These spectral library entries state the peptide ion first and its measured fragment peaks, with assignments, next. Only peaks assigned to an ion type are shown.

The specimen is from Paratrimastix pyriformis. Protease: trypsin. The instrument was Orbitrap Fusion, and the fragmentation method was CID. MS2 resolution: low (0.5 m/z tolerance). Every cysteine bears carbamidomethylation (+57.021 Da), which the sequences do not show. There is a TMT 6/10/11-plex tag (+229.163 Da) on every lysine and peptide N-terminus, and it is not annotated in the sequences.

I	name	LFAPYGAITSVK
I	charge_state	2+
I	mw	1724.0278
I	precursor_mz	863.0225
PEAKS
315.35(6%) = a1
343.32(15%) = b1
376.30(11%) = y1
462.35(5%) = a2
475.29(4%) = y2
490.30(33%) = b2
533.28(6%) = a3
561.39(43%) = b3
663.39(15%) = y4
776.46(8%) = y5
793.54(5%) = a5
821.40(5%) = b5
854.05(8%) = p-H2O^2
878.53(3%) = b6
904.69(8%) = y7
949.65(11%) = b7
1062.80(8%) = b8
1067.73(4%) = y8
1163.57(4%) = b9
1164.69(100%) = y9
1165.81(9%) = y9+i
1232.78(4%) = b10-H2O
1235.94(21%) = y10
1250.83(3%) = b10
1331.89(6%) = b11-H2O
1349.85(4%) = b11
1382.92(18%) = y11
$$$$
ID confidence: near certain

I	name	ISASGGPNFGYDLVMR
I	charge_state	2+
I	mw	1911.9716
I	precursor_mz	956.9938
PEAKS
315.28(16%) = a1
343.37(30%) = b1
430.32(29%) = b2
473.29(9%) = a3
483.28(11%) = b3-H2O
501.35(34%) = b3
518.35(100%) = y4
519.37(24%) = y4+i
588.27(20%) = b4
645.30(21%) = b5
646.29(8%) = b5+i
702.39(27%) = b6
703.45(15%) = b6+i
853.40(19%) = y7
913.60(20%) = b8
914.56(13%) = b8+i
948.32(47%) = p-H2O^2
1000.42(9%) = y8
1060.58(12%) = b9
1211.69(17%) = y10
1268.76(16%) = y11
1280.72(8%) = b11
1325.72(22%) = y12
1395.80(64%) = b12
1412.75(21%) = y13
1483.91(10%) = y14
1553.84(9%) = y15-NH3
1570.81(33%) = y15
$$$$
ID confidence: near certain

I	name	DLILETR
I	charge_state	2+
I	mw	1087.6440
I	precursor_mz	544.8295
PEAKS
175.16(6%) = y1
259.26(6%) = y2-NH3
276.28(68%) = y2
345.27(10%) = b1
458.24(9%) = b2
518.33(4%) = y4
535.83(13%) = p-H2O^2
571.31(15%) = b3
572.29(2%) = b3+i
631.43(3%) = y5
684.41(18%) = b4
744.56(11%) = y6
813.59(100%) = b5
914.62(7%) = b6
$$$$
ID confidence: very likely

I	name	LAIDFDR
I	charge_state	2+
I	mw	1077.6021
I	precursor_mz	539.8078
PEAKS
175.14(20%) = y1
273.18(3%) = y2-NH3
315.34(3%) = a1
343.28(8%) = b1
414.33(7%) = b2
437.25(90%) = y3
438.20(3%) = y3+i
527.51(11%) = b3
528.46(3%) = b3+i
530.80(9%) = p-H2O^2
552.15(2%) = y4
642.41(100%) = b4
643.43(6%) = b4+i
665.25(3%) = y5
736.50(12%) = y6
789.49(7%) = b5
904.56(51%) = b6
$$$$
ID confidence: near certain

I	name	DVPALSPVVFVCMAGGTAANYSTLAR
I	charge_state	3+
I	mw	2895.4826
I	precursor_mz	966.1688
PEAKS
444.31(30%) = b2
460.30(47%) = y4
547.40(55%) = y5
612.26(29%) = b4
710.39(27%) = y6
725.48(89%) = b5
812.46(72%) = b6
813.57(22%) = b6+i
824.48(71%) = y7
825.38(23%) = y7+i
858.67(100%) = b14^2
887.21(53%) = b15^2
895.55(96%) = y8
896.59(36%) = y8+i
915.75(35%) = b16^2
948.51(27%) = y9-H2O
949.33(17%) = y9-H2O+i
992.61(71%) = b18-H2O^2
1008.62(38%) = b8
1028.20(22%) = b19-H2O^2
1067.60(26%) = y10
1068.55(20%) = y10+i
1107.73(81%) = b9
1108.79(21%) = b9+i
1124.71(45%) = y11
1125.69(23%) = y11+i
1181.62(66%) = y12
1182.77(43%) = y12+i
1252.78(18%) = y13
1254.85(27%) = b10
1353.95(52%) = b11
1354.95(32%) = b11+i
$$$$
ID confidence: near certain

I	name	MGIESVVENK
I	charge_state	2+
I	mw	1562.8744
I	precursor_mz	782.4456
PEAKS
333.27(11%) = a1
361.17(23%) = b1
376.31(21%) = y1
418.30(35%) = b2
473.30(15%) = y2-NH3
490.28(63%) = y2
503.29(27%) = a3
531.32(42%) = b3
619.33(51%) = y3
620.52(4%) = y3+i
632.32(13%) = a4
660.40(79%) = b4
718.52(90%) = y4
729.40(9%) = b5-H2O
747.41(40%) = b5
773.72(100%) = p-H2O^2
817.45(21%) = y5
828.62(16%) = b6-H2O
846.49(57%) = b6
886.53(4%) = y6-H2O
904.66(86%) = y6
945.68(54%) = b7
1033.59(60%) = y7
1034.55(13%) = y7+i
1074.71(70%) = b8
1146.74(12%) = y8
1160.65(3%) = a9
1188.76(18%) = b9
1203.86(68%) = y9
$$$$
ID confidence: near certain